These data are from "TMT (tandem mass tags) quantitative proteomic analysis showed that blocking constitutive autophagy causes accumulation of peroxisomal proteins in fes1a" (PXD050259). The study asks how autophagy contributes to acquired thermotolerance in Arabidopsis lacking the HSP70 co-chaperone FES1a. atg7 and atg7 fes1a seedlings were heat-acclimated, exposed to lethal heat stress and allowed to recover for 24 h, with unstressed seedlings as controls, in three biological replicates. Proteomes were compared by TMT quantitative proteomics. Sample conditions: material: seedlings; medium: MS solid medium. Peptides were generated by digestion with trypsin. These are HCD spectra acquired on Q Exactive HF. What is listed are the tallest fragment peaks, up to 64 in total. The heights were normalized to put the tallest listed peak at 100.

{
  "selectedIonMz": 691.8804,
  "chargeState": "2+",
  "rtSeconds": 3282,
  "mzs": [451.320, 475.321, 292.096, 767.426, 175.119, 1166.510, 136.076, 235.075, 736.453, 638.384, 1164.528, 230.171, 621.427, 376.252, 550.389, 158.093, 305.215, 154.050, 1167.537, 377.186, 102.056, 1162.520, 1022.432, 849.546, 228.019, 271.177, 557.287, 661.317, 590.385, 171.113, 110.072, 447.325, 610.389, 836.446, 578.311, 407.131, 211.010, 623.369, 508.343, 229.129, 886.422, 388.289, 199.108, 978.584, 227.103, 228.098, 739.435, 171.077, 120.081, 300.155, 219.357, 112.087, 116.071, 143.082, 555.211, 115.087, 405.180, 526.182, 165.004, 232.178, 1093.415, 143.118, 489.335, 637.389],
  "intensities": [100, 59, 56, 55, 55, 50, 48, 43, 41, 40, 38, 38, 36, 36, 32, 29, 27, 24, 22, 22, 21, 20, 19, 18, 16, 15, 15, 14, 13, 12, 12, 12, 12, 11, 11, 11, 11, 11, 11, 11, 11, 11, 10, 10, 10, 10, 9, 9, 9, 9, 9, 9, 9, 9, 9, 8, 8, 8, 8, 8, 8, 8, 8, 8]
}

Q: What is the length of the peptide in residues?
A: 10 residues in total.

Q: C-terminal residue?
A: The residue is lysine (K).

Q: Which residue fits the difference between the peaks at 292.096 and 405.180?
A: They sit 113.084 apart, and that matches leucine or isoleucine (L/I) (residue mass 113.084).

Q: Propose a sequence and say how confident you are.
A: SM[Oxidation]GLELDAVK[TMTpro]
Chance of being right: 0.99
Next best: none in contention

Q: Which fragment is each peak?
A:
102.06 immonium E
171.08 b_2-CH4SO
228.10 b_3-CH4SO
235.08 b_2
292.10 b_3
300.16 GLE internal
305.22 intact tag
377.19 a_4
405.18 b_4
451.32 y_1
550.39 y_2
621.43 y_3
736.45 y_4
849.55 y_5
978.58 y_6

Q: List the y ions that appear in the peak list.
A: y1, y2, y3, y4, y5 and y6.

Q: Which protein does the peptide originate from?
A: Acetyl-coenzyme A carboxylase carboxyl transferase subunit alpha, chloroplastic (CAC3, Q9LD43), residues 622 to 631; the same sequence is also encoded elsewhere (other genes: 2).

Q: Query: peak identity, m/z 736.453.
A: That peak, m/z 736.453, is y_4: the last 4 residues (DAVK), charge 1+.